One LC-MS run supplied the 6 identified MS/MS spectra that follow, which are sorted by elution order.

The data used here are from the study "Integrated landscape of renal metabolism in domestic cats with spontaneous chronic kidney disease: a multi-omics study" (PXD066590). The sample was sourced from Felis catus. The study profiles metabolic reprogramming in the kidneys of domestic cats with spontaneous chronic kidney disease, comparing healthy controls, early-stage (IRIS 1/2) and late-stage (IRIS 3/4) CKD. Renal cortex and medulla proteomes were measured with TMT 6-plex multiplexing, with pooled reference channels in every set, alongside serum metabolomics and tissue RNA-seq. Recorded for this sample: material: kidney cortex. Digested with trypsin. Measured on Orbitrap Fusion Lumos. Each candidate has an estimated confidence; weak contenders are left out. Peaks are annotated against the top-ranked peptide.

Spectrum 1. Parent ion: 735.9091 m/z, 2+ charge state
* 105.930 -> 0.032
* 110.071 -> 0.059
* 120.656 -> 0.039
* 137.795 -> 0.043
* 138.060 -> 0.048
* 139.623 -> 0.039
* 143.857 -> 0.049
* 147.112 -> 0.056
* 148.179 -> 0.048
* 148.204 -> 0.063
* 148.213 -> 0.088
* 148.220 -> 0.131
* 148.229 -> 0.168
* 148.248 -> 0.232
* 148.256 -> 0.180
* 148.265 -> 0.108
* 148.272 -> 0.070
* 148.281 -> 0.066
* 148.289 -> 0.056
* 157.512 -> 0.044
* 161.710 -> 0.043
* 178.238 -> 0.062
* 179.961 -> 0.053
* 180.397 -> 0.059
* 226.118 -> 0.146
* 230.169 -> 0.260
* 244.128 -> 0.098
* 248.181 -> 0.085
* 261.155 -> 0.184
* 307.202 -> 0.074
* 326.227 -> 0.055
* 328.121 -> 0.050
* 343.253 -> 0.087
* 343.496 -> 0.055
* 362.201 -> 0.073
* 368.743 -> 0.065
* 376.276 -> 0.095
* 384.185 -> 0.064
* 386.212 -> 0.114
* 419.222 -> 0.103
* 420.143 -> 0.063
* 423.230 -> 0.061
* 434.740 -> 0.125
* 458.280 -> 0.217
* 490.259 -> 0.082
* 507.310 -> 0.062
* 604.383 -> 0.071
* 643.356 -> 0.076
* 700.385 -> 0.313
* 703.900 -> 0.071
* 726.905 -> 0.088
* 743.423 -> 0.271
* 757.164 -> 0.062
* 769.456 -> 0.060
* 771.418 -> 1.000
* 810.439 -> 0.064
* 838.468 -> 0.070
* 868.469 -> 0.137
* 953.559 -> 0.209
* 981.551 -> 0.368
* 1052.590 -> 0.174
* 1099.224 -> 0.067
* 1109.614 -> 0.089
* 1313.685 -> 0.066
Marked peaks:
  490.259 y4
  700.385 y6 +PL
  643.356 b4
  771.418 b5 +Q
  868.469 b6 +P
  981.551 b7 +L
  810.439 y7-H2O
  743.423 a5
  953.559 a7
  726.905 parent-H2O^2
  230.169 whole tag
Peptide: (+229.16)-VQDAQPLVDTR
Conf.: probable, 85%
Theoretical neutral mass: 1469.8041 Da
Mass error: -0.3 ppm
Explained intensity: 39%
Neutral mass: 1469.804 Da

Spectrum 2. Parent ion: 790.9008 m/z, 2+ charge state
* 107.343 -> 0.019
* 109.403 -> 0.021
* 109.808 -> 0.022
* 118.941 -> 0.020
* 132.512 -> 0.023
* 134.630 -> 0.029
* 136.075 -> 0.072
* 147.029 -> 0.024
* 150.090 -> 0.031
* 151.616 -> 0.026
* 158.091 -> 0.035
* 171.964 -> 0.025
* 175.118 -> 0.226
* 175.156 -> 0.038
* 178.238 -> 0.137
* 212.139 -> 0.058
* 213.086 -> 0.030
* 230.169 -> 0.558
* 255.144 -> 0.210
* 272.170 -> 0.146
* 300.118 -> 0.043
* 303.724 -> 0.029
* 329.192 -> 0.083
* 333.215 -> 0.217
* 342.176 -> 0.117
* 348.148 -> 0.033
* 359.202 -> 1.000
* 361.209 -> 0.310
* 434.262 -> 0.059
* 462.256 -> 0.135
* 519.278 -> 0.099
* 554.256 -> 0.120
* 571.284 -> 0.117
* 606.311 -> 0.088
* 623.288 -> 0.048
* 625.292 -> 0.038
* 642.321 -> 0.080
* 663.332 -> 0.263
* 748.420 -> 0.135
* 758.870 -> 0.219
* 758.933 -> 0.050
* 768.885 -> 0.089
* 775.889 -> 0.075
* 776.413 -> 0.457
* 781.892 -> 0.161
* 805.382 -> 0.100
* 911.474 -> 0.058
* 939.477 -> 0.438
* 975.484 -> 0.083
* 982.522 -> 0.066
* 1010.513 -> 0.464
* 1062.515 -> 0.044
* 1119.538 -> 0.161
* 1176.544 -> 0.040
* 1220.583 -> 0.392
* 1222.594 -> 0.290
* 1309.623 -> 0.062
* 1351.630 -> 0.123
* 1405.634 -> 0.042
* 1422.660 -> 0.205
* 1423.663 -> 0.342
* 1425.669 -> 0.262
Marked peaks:
  175.118 y1 +R
  272.170 y2 +P
  359.202 y3 +S
  571.284 y5 +PD
  642.321 y6 +A
  805.382 y7 +Y
  975.484 y9 +GI
  1062.515 y10 +S
  1119.538 y11 +G
  1220.583 y12 +T
  361.209 b1 +(+229.16)-M
  462.256 b2 +T
  519.278 b3 +G
  606.311 b4 +S
  663.332 b5 +G
  776.413 b6 +I
  939.477 b7 +Y
  1010.513 b8 +A
  1222.594 b10 +PD
  1309.623 b11 +S
  158.091 y1-NH3
  255.144 y2-NH3
  342.176 y3-NH3
  554.256 y5-NH3
  625.292 y6-NH3
  333.215 a1
  434.262 a2
  748.420 a6
  982.522 a8
  781.892 parent-H2O^2
  213.086 int PD
  300.118 int PDS
  136.075 immonium Y
  230.169 whole tag
Peptide: (+229.16)-MTGSGIYAPDSPR
Conf.: secure, 99%
Theoretical neutral mass: 1579.7867 Da
Mass error: +0.2 ppm
Explained intensity: 76%
Neutral mass: 1579.787 Da

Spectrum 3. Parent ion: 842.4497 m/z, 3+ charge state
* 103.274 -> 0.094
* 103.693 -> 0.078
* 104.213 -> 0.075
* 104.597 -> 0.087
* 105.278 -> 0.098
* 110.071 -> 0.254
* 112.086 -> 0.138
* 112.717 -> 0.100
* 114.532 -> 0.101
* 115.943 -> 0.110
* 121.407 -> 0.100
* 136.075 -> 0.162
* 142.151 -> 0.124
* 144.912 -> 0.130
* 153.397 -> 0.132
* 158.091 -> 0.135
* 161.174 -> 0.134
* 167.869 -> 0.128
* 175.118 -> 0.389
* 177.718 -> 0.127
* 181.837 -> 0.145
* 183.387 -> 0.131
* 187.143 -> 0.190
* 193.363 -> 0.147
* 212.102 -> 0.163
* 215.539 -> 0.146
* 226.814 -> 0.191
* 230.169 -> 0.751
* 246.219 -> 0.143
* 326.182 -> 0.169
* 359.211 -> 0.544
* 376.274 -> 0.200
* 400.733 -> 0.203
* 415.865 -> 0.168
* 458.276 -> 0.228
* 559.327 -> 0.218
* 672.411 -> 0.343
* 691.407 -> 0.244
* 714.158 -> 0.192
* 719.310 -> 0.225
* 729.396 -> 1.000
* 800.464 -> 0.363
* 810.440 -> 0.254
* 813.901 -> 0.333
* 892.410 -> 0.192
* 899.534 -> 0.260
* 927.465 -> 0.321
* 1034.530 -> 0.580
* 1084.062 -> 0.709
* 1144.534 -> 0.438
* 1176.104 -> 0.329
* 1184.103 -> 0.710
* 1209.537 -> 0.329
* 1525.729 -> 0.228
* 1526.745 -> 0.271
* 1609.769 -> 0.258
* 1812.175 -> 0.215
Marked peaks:
  175.118 y1 +R
  719.310 y6
  1144.534 y10
  813.901 y15^2
  927.465 y17^2 +QV
  1034.530 y19^2 +TI
  1084.062 y20^2 +V
  359.211 b1 +(+229.16)-E
  458.276 b2 +V
  559.327 b3 +T
  672.411 b4 +I
  800.464 b5 +Q
  899.534 b6 +V
  691.407 b11^2
  1176.104 b20^2
  158.091 y1-NH3
  1609.769 y15-NH3
  112.086 immonium R-NH3
  230.169 whole tag
Peptide: (+229.16)-EVTIQVPAGTRPISQPC(+57.02)ASER
Conf.: probable, 90%
Theoretical neutral mass: 2524.3271 Da
Mass error: +0.1 ppm
Explained intensity: 48%
Neutral mass: 2524.327 Da

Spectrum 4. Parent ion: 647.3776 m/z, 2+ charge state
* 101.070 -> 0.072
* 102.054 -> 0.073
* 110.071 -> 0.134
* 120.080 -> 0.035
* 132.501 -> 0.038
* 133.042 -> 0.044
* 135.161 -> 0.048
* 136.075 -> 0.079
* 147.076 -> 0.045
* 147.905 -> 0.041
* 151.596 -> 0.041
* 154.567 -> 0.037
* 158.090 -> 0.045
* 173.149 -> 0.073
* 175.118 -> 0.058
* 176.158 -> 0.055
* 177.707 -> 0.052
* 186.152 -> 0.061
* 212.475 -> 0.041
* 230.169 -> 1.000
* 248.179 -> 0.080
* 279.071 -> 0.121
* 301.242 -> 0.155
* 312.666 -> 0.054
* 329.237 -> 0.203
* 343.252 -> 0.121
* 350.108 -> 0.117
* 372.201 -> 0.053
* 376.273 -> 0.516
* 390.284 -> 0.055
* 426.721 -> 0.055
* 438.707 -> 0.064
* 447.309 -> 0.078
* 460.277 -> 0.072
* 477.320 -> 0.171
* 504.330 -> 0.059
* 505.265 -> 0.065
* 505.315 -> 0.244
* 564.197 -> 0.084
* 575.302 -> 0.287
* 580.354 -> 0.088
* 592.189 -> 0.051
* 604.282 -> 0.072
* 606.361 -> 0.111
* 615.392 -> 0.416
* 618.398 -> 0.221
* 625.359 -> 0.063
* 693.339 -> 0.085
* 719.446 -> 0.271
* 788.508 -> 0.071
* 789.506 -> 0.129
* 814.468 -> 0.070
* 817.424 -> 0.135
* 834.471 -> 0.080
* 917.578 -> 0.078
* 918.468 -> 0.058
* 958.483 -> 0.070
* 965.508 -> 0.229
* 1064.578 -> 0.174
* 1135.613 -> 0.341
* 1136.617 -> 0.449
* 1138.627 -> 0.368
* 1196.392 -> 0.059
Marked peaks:
  376.273 y1 +K(+229.16)
  477.320 y2 +T
  606.361 y3 +E
  719.446 y4 +L
  834.471 y5 +D
  965.508 y6 +M
  329.237 b1 +(+229.16)-V
  460.277 b2 +M
  575.302 b3 +D
  817.424 b5 +LE
  918.468 b6 +T
  301.242 a1
  102.054 immonium E
  230.169 whole tag
Peptide: (+229.16)-VMDLETK(+229.16)
Conf.: secure, 99%
Theoretical neutral mass: 1292.7416 Da
Mass error: -0.7 ppm
Explained intensity: 40%
Neutral mass: 1292.741 Da

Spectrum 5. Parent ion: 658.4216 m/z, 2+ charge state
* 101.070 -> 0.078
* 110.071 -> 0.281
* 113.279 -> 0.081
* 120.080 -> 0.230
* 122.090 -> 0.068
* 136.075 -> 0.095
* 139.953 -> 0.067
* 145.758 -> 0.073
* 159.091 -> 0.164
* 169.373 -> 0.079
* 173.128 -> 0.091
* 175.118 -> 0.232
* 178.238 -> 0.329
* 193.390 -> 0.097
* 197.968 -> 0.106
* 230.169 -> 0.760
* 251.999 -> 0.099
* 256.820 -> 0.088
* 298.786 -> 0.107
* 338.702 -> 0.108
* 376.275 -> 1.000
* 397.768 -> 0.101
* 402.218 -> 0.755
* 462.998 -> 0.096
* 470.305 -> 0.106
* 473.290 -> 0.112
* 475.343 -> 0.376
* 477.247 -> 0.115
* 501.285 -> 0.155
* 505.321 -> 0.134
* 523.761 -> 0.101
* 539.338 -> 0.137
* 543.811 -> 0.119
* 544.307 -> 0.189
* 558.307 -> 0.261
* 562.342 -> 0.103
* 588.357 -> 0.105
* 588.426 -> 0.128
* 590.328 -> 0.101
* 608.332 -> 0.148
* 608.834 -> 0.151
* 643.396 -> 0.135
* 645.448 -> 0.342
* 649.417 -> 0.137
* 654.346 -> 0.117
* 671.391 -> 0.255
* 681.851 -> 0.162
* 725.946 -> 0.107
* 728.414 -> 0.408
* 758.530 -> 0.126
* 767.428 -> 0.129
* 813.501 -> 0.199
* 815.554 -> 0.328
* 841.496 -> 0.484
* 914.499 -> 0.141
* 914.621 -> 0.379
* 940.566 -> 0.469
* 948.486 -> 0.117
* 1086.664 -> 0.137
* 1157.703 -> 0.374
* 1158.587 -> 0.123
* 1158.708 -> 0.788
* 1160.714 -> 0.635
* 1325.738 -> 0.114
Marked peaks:
  376.275 y1 +K(+229.16)
  475.343 y2 +V
  588.426 y3 +L
  645.448 y4 +G
  758.530 y5 +L
  815.554 y6 +G
  914.621 y7 +V
  402.218 b2 +(+229.16)-GD
  501.285 b3 +V
  558.307 b4 +G
  671.391 b5 +L
  728.414 b6 +G
  841.496 b7 +L
  940.566 b8 +V
  473.290 a3
  643.396 a5
  813.501 a7
  649.417 parent-H2O^2
  230.169 whole tag
Peptide: (+229.16)-GDVGLGLVK(+229.16)
Conf.: secure, 99%
Theoretical neutral mass: 1314.8277 Da
Mass error: +0.7 ppm
Explained intensity: 49%
Neutral mass: 1314.829 Da

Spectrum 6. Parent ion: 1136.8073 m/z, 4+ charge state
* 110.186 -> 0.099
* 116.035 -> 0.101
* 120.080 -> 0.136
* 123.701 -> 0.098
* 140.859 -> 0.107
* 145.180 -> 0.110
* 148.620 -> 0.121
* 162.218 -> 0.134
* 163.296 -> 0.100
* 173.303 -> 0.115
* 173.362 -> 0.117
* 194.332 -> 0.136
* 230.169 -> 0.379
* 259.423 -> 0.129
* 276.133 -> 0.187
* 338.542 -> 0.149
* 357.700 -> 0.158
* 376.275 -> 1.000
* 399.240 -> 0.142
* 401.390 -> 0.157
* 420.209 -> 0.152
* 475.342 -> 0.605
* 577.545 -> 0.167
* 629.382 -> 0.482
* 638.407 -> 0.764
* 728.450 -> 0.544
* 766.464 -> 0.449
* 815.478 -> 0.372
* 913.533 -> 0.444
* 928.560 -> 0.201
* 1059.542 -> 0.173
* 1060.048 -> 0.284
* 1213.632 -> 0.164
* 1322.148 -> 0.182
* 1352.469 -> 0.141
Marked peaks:
  376.275 y1 +K(+229.16)
  475.342 y2 +V
  638.407 y3 +Y
  766.464 y4 +Q
  913.533 y5 +F
  1213.632 y8 +DNA
  629.382 b4
  728.450 b5 +V
  815.478 b6 +S
  928.560 b7 +L
  276.133 int FQ
  120.080 immonium F
  230.169 whole tag
Peptide: (+229.16)-TGQLVSLSEQNLVDC(+57.02)SRPQGNEGC(+57.02)NGGLMDNAFQYVK(+229.16)
Conf.: probable, 90%
Theoretical neutral mass: 4543.1936 Da
Mass error: +1.4 ppm
Explained intensity: 65%
Neutral mass: 4543.200 Da